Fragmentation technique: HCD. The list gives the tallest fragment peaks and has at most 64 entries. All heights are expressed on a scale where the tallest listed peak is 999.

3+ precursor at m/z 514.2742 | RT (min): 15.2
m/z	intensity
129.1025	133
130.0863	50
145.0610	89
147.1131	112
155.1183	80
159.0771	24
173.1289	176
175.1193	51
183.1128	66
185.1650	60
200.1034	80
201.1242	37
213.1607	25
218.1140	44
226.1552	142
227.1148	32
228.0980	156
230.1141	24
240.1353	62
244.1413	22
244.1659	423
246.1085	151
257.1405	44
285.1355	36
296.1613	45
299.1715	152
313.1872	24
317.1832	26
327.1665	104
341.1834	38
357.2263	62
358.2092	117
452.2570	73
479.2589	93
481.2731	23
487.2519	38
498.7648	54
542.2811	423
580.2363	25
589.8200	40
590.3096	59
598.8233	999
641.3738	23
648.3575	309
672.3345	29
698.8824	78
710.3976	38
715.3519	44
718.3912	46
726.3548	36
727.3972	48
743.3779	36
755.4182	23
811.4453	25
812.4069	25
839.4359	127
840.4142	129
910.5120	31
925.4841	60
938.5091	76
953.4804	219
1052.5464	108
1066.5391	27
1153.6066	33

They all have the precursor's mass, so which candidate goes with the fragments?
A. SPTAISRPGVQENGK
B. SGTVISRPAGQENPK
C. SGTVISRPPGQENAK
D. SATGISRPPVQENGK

SGTVISRPAGQENPK, choice B. Compare the matched b and y ions: 2 for A, 14 for B, 11 for C and 3 for D.

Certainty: almost certain, 99%
Peak annotations:
* 147.1131 = y1 +K
* 244.1659 = y2 +P
* 358.2092 = y3 +N
* 487.2519 = y4 +E
* 672.3345 = y6 +GQ
* 840.4142 = y8 +PA
* 498.7648 = y9++ +R
* 542.2811 = y10++ +S
* 598.8233 = y11++ +I
* 648.3575 = y12++ +V
* 698.8824 = y13++ +T
* 727.3972 = y14++ +G
* 145.0610 = b2 +SG
* 246.1085 = b3 +T
* 129.1025 = y1-H2O
* 130.0863 = y1-NH3
* 226.1552 = y2-H2O
* 341.1834 = y3-NH3
* 589.8200 = y11-H2O++
* 590.3096 = y11-NH3++
* 718.3912 = y14-H2O++
* 228.0980 = b3-H2O
* 327.1665 = b4-H2O
* 218.1140 = a3
* 159.0771 = internal-GT
* 173.1289 = internal-TV-CO
* 183.1128 = internal-TV-H2O
* 185.1650 = internal-VI-CO
* 201.1242 = internal-TV
* 213.1607 = internal-VI
* 244.1413 = internal-SR
* 357.2263 = internal-ISR